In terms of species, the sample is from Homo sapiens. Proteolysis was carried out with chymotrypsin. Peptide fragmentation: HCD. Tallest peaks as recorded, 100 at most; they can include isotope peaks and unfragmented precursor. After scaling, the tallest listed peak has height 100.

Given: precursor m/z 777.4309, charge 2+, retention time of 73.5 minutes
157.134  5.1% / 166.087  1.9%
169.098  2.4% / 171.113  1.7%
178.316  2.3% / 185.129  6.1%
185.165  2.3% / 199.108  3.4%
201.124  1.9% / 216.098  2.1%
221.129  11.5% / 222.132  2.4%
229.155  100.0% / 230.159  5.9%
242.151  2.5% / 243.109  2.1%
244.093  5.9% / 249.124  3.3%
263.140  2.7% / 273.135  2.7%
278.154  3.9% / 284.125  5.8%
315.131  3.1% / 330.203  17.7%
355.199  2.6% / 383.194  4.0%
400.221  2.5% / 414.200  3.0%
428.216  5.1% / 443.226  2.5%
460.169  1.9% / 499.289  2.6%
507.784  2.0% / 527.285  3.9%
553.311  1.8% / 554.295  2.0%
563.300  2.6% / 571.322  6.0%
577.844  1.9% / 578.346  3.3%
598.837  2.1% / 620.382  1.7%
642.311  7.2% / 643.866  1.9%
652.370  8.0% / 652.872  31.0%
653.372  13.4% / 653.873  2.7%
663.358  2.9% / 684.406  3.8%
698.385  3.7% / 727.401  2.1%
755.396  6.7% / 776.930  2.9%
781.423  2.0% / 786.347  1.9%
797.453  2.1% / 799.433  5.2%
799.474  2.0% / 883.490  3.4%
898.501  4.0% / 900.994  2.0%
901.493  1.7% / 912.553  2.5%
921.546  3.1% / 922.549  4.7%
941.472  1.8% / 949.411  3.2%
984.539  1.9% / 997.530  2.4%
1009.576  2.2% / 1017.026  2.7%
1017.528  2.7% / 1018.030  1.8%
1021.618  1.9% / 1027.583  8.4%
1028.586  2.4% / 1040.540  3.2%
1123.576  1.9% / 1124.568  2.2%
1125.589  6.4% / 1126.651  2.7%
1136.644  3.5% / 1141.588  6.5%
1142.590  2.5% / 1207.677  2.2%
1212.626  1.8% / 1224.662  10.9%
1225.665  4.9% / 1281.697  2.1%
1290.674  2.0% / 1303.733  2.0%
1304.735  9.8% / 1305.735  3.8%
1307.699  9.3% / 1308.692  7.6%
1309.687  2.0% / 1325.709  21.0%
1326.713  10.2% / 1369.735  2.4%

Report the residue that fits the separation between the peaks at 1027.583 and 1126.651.
That is a gap of 99.068, so it matches valine (V) (residue mass 99.068).

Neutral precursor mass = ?
That works out to 1552.847 Da: (m/z − 1.00728) × 2.

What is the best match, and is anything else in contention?
#1 LAGGEVDLKNQVTPL - 99%

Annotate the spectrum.
- 157.13: a2
- 171.11: internal TP-CO
- 185.13: b2
- 199.11: internal TP
- 201.12: internal VT
- 229.16: y2
- 230.16: y2+i
- 242.15: b3
- 243.11: internal NQ
- 244.09: internal GGE
- 315.13: internal AGGE
- 330.20: y3
- 400.22: a5
- 428.22: b5
- 443.23: internal NQVT
- 499.29: a6
- 527.29: b6
- 554.30: b11-H2O^2
- 563.30: b11^2
- 642.31: b7
- 663.36: b13^2
- 727.40: a8
- 755.40: b8
- 799.47: y7
- 883.49: b9
- 912.55: y8
- 997.53: b10
- 1009.58: y9-H2O
- 1027.58: y9
- 1028.59: y9+i
- 1125.59: b11
- 1126.65: y10
- 1224.66: b12
- 1225.67: b12+i
- 1307.70: b13-H2O
- 1308.69: b13-H2O+i
- 1309.69: b13-H2O+2i
- 1325.71: b13
- 1326.71: b13+i
- 1369.74: y13